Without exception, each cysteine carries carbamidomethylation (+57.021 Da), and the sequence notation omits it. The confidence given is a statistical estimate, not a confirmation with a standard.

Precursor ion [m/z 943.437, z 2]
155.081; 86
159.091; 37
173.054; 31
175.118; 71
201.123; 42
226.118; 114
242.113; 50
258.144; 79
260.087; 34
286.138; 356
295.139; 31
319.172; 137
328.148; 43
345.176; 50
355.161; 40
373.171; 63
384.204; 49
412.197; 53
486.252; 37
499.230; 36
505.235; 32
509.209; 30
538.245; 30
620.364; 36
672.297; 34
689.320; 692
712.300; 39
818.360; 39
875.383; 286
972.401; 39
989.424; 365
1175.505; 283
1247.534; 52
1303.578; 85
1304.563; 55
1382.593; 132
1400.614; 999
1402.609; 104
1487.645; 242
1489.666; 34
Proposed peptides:
  DGLLSPGAWNGEPSGEGSR, 99%
Modifications: none; Monoisotopic mass: 1884.8602 Da; Intensity explained: 84%; Bond coverage: 12 of 18; Neutral mass: 1884.859 Da
Peak assignments: y(1) 175.118; y(3) 319.172; y(5) 505.235; y(7) 689.320; y(8) 818.360; y(9) 875.383; y(10) 989.424; y(11) 1175.505; y(14) 1400.614; y(15) 1487.645; b(2) 173.054; b(3) 286.138; b(5) 486.252; y(7)-NH3 672.297; y(10)-NH3 972.401; y(14)-H2O 1382.593; a(3) 258.144; internal PG 155.081; internal LS 201.123; internal PGA 226.118; internal SPG 242.113; internal PGAW 412.197; W immonium 159.091

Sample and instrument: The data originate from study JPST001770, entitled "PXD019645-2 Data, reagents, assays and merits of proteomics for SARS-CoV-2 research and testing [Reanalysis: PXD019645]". The protease here was trypsin. The instrument in this experiment was Orbitrap Fusion Lumos.